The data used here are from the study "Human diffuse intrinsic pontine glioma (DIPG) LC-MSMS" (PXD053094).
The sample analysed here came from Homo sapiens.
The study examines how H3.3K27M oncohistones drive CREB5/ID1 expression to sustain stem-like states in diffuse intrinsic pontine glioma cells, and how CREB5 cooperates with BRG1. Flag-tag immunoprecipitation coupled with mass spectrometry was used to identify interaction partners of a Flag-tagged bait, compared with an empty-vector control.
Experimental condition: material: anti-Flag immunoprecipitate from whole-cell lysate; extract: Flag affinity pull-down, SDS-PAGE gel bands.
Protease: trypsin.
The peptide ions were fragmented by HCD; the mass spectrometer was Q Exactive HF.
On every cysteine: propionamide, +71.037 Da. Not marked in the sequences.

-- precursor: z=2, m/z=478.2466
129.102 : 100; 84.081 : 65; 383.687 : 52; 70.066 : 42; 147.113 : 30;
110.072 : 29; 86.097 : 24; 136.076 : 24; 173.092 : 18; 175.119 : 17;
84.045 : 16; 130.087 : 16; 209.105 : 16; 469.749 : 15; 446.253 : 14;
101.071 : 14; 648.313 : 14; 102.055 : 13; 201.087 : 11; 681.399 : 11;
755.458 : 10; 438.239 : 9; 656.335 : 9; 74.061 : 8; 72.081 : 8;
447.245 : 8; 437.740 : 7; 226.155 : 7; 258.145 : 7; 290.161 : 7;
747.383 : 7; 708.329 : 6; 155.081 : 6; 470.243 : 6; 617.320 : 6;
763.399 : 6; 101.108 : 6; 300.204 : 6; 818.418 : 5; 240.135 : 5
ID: KEEYMKK [25%]; KM[Oxidation]EIYQK [25%]; HAVPCTTR [15%]
Neutral mass: 954.479 Da
Peak assignments (best match): 129.102: y1-H2O+, 84.081: imm(K-NH3), 147.113: y1+, 136.076: imm(Y), 84.045: imm(E-H2O), 130.087: y1-NH3+, 102.055: imm(E), 258.145: b2+, 101.108: a1+, 240.135: b2-H2O+